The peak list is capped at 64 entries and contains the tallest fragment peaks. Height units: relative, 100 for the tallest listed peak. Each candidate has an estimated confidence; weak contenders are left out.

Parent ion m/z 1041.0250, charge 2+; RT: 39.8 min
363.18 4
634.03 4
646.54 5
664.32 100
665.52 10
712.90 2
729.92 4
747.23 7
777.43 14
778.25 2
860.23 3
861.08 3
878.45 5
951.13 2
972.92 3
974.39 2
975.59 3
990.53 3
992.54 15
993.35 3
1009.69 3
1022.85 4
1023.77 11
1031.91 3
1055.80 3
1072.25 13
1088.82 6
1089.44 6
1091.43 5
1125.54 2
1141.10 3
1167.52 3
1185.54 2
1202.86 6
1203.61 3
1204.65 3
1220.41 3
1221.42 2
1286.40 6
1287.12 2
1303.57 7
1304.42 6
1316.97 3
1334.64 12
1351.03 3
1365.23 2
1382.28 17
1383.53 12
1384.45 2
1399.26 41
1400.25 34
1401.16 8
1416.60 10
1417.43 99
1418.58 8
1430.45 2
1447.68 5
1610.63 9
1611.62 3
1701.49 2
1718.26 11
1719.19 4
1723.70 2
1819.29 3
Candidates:
1. NNEIYINEVNTLPGFTSR | 99%
PTMs: none
Theoretical neutral mass: 2080.0225 Da
Mass error: +6.2 ppm
Neutral mass: 2080.035 Da
Residues the ladder does not order: N1-E3, P13-F15, T16-R18
Annotated peaks: 363.18 y3 | 634.03 b5 | 664.32 y6 | 665.52 y6 iso1 | 747.23 b6 | 777.43 y7 | 778.25 y7 iso1 | 878.45 y8 | 974.39 y9-18 | 990.53 b8 | 992.54 y9 | 993.35 y9 iso1 | 1031.91 precursor-18^2 | 1072.25 b9-17 | 1089.44 b9 | 1091.43 y10 | 1185.54 b10-18 | 1220.41 y11 | 1221.42 y11 iso1 | 1286.40 b11-18 | 1334.64 y12 | 1417.43 b12 | 1418.58 b12 iso1 | 1447.68 y13 | 1610.63 y14 | 1611.62 y14 iso1 | 1723.70 y15

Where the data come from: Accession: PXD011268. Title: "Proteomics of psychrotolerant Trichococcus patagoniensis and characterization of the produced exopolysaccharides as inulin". Organism(s): Trichococcus patagoniensis. The sample: strain: DSM 18806T; material: cells; treatment: growth at 30 °C; extract: French press lysate, in-gel tryptic digest; fraction: gel slice b. Proteolysis: trypsin. For these measurements the instrument was LTQ Orbitrap and fragmentation was done by CID. Fragment masses are of low resolution, good to about 0.5 m/z.